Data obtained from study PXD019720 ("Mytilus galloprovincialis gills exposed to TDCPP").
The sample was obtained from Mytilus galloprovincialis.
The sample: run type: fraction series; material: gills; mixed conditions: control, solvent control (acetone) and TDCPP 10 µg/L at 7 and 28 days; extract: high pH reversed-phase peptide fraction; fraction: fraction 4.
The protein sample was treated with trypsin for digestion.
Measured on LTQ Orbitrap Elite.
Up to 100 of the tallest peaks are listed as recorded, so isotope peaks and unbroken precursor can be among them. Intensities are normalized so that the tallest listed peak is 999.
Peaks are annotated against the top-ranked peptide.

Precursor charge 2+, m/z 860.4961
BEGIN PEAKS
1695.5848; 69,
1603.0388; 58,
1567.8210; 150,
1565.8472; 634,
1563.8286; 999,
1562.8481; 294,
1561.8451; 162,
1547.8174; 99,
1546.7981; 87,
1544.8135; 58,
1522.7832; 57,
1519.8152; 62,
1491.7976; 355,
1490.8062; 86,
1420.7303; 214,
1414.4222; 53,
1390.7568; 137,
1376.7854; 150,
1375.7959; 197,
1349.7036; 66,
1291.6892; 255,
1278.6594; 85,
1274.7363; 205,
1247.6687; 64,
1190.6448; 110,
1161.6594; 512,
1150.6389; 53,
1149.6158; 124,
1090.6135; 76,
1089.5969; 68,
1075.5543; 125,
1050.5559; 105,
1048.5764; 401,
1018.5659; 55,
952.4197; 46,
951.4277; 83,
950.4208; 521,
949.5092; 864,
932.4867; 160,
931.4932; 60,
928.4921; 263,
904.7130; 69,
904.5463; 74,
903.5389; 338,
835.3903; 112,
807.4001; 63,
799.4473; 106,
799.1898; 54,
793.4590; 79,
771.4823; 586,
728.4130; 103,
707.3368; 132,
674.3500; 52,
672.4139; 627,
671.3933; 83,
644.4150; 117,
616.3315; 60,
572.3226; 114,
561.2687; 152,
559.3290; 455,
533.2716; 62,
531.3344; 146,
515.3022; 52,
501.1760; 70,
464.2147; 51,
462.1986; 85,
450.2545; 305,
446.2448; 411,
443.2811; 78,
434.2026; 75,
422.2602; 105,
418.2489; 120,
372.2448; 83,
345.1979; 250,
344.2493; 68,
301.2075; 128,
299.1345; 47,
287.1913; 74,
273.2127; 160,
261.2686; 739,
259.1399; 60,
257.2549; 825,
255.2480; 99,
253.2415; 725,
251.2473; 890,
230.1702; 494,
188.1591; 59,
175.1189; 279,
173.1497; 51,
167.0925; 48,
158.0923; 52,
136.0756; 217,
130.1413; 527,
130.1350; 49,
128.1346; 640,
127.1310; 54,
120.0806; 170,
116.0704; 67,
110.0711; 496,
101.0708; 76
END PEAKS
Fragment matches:
127.1310,reporter
128.1346,reporter
130.1350,reporter
130.1413,reporter
136.0756,imm(Y)
158.0923,y(1)-NH3
175.1189,y(1)
230.1702,whole tag
259.1399,y(2)-NH3
299.1345,int. PSGG
345.1979,b(1)
418.2489,a(2)
446.2448,b(2)
462.1986,int. PSGGY
531.3344,a(3)
559.3290,b(3)
561.2687,int. PSGGYV
644.4150,a(4)
672.4139,b(4)
771.4823,b(5)
931.4932,y(9)-H2O
932.4867,y(9)-NH3
949.5092,y(9)
1048.5764,y(10)
1161.6594,y(11)
1274.7363,y(12)
1375.7959,y(13)
Top candidate: [+229.1629]-DTIIVPSGGYVITR
Assignment confidence: almost certain, 99%
Molecular formula: C75[13C]4H131N18[15N]O23
Error: +0.4 ppm
Share of listed intensity explained: 38%
Organism: Mytilus galloprovincialis